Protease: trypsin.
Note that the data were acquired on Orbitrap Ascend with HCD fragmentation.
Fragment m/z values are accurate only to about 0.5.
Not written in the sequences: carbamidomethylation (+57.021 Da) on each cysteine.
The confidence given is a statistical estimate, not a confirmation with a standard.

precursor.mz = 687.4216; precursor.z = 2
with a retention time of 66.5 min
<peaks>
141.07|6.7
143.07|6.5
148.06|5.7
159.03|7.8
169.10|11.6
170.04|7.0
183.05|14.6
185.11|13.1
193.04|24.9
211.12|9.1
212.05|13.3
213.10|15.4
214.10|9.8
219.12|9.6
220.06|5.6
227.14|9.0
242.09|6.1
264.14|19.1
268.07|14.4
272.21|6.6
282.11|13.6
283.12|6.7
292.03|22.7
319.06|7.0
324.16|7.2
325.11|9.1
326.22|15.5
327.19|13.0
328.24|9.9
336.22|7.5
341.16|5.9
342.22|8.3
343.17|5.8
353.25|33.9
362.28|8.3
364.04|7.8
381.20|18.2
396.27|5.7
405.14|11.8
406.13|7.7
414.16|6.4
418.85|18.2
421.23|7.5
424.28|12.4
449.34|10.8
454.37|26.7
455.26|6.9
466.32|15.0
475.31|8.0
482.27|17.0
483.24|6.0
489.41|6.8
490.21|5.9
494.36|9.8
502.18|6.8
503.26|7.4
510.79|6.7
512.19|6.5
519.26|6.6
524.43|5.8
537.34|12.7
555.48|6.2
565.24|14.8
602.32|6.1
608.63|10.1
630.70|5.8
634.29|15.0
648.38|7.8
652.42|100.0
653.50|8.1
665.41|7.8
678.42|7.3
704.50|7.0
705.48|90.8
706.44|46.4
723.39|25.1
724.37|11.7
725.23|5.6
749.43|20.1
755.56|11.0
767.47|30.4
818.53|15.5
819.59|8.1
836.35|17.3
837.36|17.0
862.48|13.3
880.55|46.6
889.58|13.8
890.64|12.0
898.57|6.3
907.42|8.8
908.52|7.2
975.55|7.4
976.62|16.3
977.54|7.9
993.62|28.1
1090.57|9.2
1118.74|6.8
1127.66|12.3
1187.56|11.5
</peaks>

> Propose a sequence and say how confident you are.
LGPLLLDPSLAVR[+10.0083] (prob. 99%)

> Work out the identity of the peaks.
* 143.07 = a2
* 185.11 = y1
* 268.07 = b3
* 353.25 = a4
* 381.20 = b4
* 466.32 = a5
* 494.36 = b5
* 537.34 = y5-H2O
* 555.48 = y5
* 652.42 = y6
* 653.50 = y6 13C
* 678.42 = parent-H2O²⁺
* 704.50 = b7-H2O
* 749.43 = y7-H2O
* 767.47 = y7
* 862.48 = y8-H2O
* 880.55 = y8
* 975.55 = y9-H2O
* 976.62 = y9-NH3
* 977.54 = y9-NH3 13C
* 993.62 = y9
* 1090.57 = b11

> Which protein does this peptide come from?
HEAT repeat-containing protein 3 (HEATR3, Q7Z4Q2), residues 84 to 96.

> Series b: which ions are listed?
b3, b4, b5 and b11.

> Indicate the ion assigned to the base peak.
m/z 652.42: y6, the last 6 residues (PSLAVR), charge 1+.